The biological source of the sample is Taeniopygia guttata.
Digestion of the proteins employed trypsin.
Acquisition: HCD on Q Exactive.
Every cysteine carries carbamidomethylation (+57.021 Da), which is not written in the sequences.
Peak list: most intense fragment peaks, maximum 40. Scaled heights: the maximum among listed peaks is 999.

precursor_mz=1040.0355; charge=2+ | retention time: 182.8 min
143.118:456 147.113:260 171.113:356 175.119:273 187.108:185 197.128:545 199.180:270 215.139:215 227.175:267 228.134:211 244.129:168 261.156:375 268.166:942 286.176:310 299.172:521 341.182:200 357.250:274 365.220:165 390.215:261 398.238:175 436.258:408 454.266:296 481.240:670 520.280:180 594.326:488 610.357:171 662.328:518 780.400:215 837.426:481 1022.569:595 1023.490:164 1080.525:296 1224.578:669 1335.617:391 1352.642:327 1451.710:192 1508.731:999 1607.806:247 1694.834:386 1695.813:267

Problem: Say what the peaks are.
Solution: {"AV-28 internal": 143.118, "y1": 147.113, "AV internal": 171.113, "VS internal": 187.108, "b2-18": 197.128, "b2": 215.139, "VQ internal": 228.134, "y2-17": 244.129, "y2": 261.156, "b3-18": 268.166, "b3": 286.176, "b5-18": 454.266, "y4": 481.240, "y5": 594.326, "b7-18": 610.357, "y6": 780.400, "y7": 837.426, "y9": 1080.525, "y11": 1224.578, "y12-17": 1335.617, "y12": 1352.642, "y13": 1451.710, "y14": 1508.731, "y15": 1607.806, "y16": 1694.834}

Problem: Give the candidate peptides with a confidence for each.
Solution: LTAVSVGVQGSGWGWLGYNK (prob. 0.99)

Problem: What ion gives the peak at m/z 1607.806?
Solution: Identity of m/z 1607.806: y15 - the last 15 residues (VGVQGSGWGWLGYNK), charge 1+.

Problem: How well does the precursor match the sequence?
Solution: Taking 1040.0365 as the calculated m/z, the error equals -1.0 ppm.